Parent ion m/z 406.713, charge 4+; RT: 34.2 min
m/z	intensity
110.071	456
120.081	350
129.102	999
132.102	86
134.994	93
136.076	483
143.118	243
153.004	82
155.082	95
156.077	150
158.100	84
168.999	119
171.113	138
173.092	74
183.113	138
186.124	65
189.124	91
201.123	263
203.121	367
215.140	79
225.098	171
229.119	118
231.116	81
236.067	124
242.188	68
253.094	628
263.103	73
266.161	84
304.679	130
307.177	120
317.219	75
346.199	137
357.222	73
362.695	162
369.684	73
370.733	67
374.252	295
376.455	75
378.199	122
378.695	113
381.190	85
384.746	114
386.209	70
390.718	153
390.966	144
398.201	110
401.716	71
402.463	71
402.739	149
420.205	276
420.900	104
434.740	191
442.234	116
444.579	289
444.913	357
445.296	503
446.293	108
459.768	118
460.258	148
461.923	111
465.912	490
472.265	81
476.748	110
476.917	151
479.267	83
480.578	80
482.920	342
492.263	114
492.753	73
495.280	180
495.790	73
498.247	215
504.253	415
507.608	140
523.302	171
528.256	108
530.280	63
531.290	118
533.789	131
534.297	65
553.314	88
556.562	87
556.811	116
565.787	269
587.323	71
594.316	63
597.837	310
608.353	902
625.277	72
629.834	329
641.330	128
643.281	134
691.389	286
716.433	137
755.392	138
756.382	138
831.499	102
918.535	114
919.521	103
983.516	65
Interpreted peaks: 608.353 y5 | 445.296 y4 | 465.912 y11(3+) | 136.076 imm(Y) | 110.071 imm(H) | 504.253 y12(3+) | 120.081 imm(F) | 629.834 y10(2+) | 597.837 y10-64(2+) | 374.252 y3 | 691.389 y6-64 | 565.787 y9(2+) | 201.123 a2 | 434.740 y7(2+) | 402.739 y7-64(2+) | 756.382 b6 | 755.392 y6 | 346.199 y6-64(2+) | 533.789 y9-64(2+) | 304.679 y5(2+) | 641.330 b5 | 378.199 y6(2+) | 229.119 b2 | 378.695 b6(2+) | 528.256 DHKF internal | 381.190 DHK internal | 357.222 y3-17 | 369.684 b6-18(2+) | 402.463 parent-17(4+) | 983.516 y8
Peptide candidates: {"LDHKFDLM(ox)YAKRA": 0.99}
Modifications: oxidation on M8; Chemical formula: C73H114N20O20S; Share of listed intensity explained: 42%; Bond coverage: 10 of 12; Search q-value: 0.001; Neutral mass: 1622.823 Da

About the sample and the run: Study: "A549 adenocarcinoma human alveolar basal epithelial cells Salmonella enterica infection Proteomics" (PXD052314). Species in the dataset: Escherichia coli and Homo sapiens. Sample conditions: strain: A549; material: cells. The samples were not digested with a protease. Acquisition details: instrument Orbitrap Exploris 480, fragmentation HCD.